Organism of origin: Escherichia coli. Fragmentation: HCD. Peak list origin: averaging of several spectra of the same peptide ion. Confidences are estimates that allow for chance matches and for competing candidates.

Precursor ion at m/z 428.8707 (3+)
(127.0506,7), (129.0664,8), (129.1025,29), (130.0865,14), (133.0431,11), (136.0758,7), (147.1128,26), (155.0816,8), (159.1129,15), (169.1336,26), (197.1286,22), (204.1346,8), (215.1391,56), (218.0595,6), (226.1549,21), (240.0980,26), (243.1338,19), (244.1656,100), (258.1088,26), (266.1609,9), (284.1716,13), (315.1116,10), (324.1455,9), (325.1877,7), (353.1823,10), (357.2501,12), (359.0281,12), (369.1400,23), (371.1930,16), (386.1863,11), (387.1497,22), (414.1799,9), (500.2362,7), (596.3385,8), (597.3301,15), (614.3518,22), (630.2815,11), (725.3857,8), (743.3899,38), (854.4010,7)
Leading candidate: C(+57.02)GPVQIC(+57.02)WHK, probability 99%
Modifications: carbamidomethylation on C1 and carbamidomethylation on C7
Chemical formula: C56H85N17O14S2
Calculated mass: 1283.5903 Da
Share of listed intensity explained: 23%
Residues the ladder does not order: C1-G2, Q5-I6, C7-W8
Annotated peaks: y(1) +K 147.11, y(2) +H 284.17, y(4) +C(+57.02)W 630.28, b(2) +C(+57.02)G 218.06, b(3) +P 315.11, b(4) +V 414.18, y(1)-H2O 129.10, y(1)-NH3 130.09, y(2)-H2O 266.16, y(6)-NH3 854.40, a(1) 133.04, a(4) 386.19, int PVQ 325.19